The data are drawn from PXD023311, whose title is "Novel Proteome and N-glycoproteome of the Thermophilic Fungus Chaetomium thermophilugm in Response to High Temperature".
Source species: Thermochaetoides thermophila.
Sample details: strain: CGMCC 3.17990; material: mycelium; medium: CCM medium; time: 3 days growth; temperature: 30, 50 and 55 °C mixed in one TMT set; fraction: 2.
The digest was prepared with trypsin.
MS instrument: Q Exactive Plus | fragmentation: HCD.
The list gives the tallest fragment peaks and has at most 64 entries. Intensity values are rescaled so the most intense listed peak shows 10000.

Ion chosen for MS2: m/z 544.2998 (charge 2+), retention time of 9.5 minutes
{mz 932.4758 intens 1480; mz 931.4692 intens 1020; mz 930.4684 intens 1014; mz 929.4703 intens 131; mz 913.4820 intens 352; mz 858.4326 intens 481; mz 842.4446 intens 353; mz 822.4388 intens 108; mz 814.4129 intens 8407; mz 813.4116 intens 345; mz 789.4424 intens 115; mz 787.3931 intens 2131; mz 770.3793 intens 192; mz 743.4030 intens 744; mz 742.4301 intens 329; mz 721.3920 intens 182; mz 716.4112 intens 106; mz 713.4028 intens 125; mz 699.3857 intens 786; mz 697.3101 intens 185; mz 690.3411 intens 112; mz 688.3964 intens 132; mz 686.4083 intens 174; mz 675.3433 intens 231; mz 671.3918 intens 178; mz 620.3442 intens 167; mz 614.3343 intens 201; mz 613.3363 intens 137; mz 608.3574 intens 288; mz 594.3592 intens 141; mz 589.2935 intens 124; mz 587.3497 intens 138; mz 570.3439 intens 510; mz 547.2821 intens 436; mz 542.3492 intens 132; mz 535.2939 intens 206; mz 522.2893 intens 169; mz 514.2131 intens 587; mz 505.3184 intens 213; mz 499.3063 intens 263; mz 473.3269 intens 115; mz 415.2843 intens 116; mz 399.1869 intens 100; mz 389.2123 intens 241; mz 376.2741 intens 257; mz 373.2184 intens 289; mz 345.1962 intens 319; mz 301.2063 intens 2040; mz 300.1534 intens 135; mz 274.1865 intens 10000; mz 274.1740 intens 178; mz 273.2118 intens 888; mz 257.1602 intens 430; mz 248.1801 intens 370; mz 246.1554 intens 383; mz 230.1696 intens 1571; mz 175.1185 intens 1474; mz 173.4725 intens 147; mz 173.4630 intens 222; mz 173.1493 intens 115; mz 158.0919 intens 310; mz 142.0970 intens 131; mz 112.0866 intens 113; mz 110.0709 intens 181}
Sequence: [TMT6plex]-APTAEDVR
Reliability: very high, 99%
Modified residues: a TMT 6/10/11-plex tag on the N-terminus
Monoisotopic mass: 1086.5872 Da
Error: -2.0 ppm
Share of listed intensity explained: 72%
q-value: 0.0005
Measured neutral mass: 1086.585 Da
Peaks accounted for:
274.1865,y2
814.4129,b6
787.3931,y7
301.2063,b1
230.1696,cleaved tag
175.1185,y1
273.2118,a1
699.3857,b5
514.2131,int PTAED
570.3439,b4
257.1602,y2-17
913.4820,b7
158.0919,y1-17
499.3063,b3
389.2123,y3
535.2939,p-18^2+
671.3918,a5
542.3492,a4
589.2935,y5
112.0866,immonium R-17
690.3411,y6
399.1869,int PTAE